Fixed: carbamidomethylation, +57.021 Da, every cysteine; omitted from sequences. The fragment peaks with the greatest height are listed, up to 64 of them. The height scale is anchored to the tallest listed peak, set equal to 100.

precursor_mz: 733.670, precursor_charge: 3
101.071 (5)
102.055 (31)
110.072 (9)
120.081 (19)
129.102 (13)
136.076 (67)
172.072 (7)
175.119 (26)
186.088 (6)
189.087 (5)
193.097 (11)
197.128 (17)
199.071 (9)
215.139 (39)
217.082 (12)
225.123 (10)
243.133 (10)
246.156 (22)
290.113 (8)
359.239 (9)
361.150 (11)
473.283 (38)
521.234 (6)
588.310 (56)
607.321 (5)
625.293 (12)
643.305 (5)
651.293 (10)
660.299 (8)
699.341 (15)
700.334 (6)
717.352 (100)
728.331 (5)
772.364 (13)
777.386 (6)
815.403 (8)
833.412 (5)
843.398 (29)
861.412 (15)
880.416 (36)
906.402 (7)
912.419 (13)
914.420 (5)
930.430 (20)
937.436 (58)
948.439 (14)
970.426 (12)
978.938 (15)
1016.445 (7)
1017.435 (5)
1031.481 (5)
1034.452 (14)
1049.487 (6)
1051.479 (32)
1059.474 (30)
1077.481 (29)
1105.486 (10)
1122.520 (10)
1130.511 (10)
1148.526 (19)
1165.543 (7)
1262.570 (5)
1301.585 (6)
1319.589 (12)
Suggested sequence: ELEDRFASEANGYQ[+0.9840]DNIAR
Confidence: 0.99
Could also be: n/a
Mods: deamidation on Q14
Bonds covered: 15 of 18
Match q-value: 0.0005
Protein: Desmin (Des, P31001)
Precursor neutral mass: 2197.988 Da
Order not shown by the fragments: E1-L2, D4-R5, F6-A7
What each peak is: 175.119 (y1) | 246.156 (y2) | 359.239 (y3) | 473.283 (y4) | 588.310 (y5) | 717.352 (y6) | 880.416 (y7) | 937.436 (y8) | 1051.479 (y9) | 1122.520 (y10) | 914.420 (y16++) | 978.938 (y17++) | 243.133 (b2) | 643.305 (b5) | 861.412 (b7) | 948.439 (b8) | 1077.481 (b9) | 1148.526 (b10) | 1262.570 (b11) | 1319.589 (b12) | 660.299 (b12++) | 699.341 (y6-H2O) | 700.334 (y6-NH3) | 1034.452 (y9-NH3) | 1105.486 (y10-NH3) | 970.426 (y17-NH3++) | 225.123 (b2-H2O) | 625.293 (b5-H2O) | 772.364 (b6-H2O) | 843.398 (b7-H2O) | 930.430 (b8-H2O) | 1059.474 (b9-H2O) | 1130.511 (b10-H2O) | 1301.585 (b12-H2O) | 651.293 (b12-H2O++) | 102.055 (a1) | 215.139 (a2) | 833.412 (a7) | 1049.487 (a9) | 172.072 (internal-NG) | 186.088 (internal-AN) | 189.087 (internal-SE-CO) | 199.071 (internal-SE-H2O) | 217.082 (internal-SE) | 120.081 (imm(F)) | 136.076 (imm(Y))

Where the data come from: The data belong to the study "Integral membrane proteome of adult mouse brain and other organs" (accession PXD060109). The sample is from Mus musculus. Digestion was done with trypsin.